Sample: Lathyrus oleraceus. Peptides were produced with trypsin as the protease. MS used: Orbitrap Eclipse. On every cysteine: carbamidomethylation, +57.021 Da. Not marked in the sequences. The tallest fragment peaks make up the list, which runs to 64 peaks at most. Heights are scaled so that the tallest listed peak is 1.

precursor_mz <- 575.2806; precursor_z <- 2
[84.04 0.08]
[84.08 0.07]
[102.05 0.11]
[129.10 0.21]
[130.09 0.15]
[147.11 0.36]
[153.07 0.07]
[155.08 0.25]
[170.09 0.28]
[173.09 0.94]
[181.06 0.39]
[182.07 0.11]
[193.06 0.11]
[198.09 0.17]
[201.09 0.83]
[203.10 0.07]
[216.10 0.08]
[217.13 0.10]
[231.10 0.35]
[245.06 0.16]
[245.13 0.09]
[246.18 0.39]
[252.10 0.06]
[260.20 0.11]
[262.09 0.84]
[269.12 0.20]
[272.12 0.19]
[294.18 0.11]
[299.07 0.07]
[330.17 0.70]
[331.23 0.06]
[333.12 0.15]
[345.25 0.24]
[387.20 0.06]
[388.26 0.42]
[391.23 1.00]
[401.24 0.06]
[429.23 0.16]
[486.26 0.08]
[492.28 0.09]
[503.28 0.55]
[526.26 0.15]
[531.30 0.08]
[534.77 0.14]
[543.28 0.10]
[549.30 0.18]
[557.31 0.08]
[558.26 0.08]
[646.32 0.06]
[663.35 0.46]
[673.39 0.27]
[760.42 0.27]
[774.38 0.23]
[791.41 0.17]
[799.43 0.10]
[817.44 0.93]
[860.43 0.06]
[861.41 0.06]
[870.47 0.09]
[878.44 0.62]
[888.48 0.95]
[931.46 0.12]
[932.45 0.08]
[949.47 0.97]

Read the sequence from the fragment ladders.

With a charge of 2+, the precursor at m/z 575.2806 amounts to 1148.547 Da as a neutral molecule.

y ladder (C-terminus first), start = water + proton (19.018):
y1 147.11: +128.09 = K
y2 294.18: +147.07 = F
y3 391.23: +97.05 = P
y4 492.28: +101.05 = T
y5 549.30: +57.02 = G
y6 663.35: +114.05 = N
y7 791.41: +128.06 = Q
y8 878.44: +87.03 = S
y9 949.47: +71.03 = A
From the final y ion to the full peptide (MH+): 200.08 = a gap that may be A + E (this step gives no order)

b ladder from the N-terminus, baseline proton = 1.007:
b2 201.09: +200.08 = a gap that may be A + E (this step gives no order)
b3 272.12: +71.03 = A

These steps get as far as {200.08}ASQNGTPFK, leaving the gaps open.

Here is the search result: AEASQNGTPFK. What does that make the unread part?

AE weighs 200.080, for the gap of 200.08.
Whole peptide: calculated 1148.546 Da, measured 1148.547.

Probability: 0.99
Matched peaks: 147.11 = y1, 294.18 = y2, 391.23 = y3, 492.28 = y4, 549.30 = y5, 663.35 = y6, 791.41 = y7, 878.44 = y8, 949.47 = y9, 201.09 = b2, 272.12 = b3, 129.10 = y1-18, 130.09 = y1-17, 646.32 = y6-17, 774.38 = y7-17, 387.20 = y7-18(2+), 860.43 = y8-18, 861.41 = y8-17, 931.46 = y9-18, 932.45 = y9-17, 173.09 = a2, 198.09 = internal SQ-18, 216.10 = internal SQ, 217.13 = internal PF-28, 245.13 = internal PF, 84.04 = imm(E-18), 84.08 = imm(K-17), 102.05 = imm(E)